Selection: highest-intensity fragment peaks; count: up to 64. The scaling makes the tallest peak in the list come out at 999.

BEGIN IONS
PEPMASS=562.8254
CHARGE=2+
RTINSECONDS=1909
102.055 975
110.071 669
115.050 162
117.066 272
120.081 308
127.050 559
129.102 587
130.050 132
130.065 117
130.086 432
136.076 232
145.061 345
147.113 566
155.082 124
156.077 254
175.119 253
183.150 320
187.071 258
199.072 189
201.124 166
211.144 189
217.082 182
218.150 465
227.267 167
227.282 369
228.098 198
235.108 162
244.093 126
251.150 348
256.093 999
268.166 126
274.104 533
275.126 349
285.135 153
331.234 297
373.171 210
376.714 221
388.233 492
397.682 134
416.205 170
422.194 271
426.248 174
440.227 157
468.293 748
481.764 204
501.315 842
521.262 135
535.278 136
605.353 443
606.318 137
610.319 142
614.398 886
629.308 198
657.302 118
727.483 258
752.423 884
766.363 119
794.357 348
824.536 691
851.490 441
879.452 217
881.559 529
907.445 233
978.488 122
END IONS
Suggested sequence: GGEGPIIIGGVR
Confidence: almost certain, 99%
PTMs: none; Formula: C49H85N15O15; Error: +1.1 ppm; Share of listed intensity explained: 25%; Cleavages seen: 8 of 11; Cleavage: one end was not made by the enzyme; Residues whose order the peaks leave open: G9-V11
Annotated peaks:
m/z 102.055: imm(E)
m/z 115.050: b2+
m/z 175.119: y1+
m/z 244.093: b3+
m/z 268.166: internal-GPI
m/z 388.233: y4+
m/z 501.315: y5+
m/z 614.398: y6+
m/z 727.483: y7+
m/z 824.536: y8+
m/z 881.559: y9+

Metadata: Digestion enzyme: trypsin. Peptides were fragmented with HCD.